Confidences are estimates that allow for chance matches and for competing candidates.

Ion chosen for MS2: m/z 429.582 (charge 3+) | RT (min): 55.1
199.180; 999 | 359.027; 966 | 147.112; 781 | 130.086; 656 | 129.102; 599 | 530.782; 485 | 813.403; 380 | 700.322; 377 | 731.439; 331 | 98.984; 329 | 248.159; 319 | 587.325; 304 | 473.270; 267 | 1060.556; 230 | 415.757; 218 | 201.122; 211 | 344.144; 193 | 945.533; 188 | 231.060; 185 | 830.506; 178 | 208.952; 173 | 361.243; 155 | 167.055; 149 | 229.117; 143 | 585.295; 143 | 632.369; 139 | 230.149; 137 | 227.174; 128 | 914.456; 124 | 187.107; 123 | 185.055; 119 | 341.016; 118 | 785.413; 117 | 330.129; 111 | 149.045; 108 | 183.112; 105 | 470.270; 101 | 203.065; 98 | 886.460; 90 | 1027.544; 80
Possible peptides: {"LLDDVVRDLTK": "very high, 99%"}
PTMs: none | Elemental formula: C56H99N15O19 | Theoretical neutral mass: 1285.7242 Da | Organism: Phaeodactylum tricornutum
Identified fragments: {"147.11": "y1", "248.16": "y2", "361.24": "y3", "632.37": "y5", "731.44": "y6", "830.51": "y7", "415.76": "y7++", "945.53": "y8", "473.27": "y8++", "1060.56": "y9", "530.78": "y9++", "587.33": "y10++", "227.17": "b2", "129.10": "y1-H2O", "130.09": "y1-NH3", "230.15": "y2-H2O", "199.18": "a2", "201.12": "int(LD-CO)", "203.07": "int(DD-CO)", "229.12": "int(LD)", "231.06": "int(DD)", "330.13": "int(DDV)", "344.14": "int(LDD)", "470.27": "int(DVVR)"}

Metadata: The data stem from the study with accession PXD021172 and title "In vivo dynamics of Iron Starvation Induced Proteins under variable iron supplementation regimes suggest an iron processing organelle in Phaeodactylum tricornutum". Taxonomy: Phaeodactylum tricornutum. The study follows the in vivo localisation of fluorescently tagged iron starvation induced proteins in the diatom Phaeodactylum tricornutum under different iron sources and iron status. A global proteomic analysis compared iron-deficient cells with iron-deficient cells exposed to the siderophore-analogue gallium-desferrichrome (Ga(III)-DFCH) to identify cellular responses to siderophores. Experimental condition: material: cells. The proteins had been digested by trypsin. MS used: Q Exactive Plus.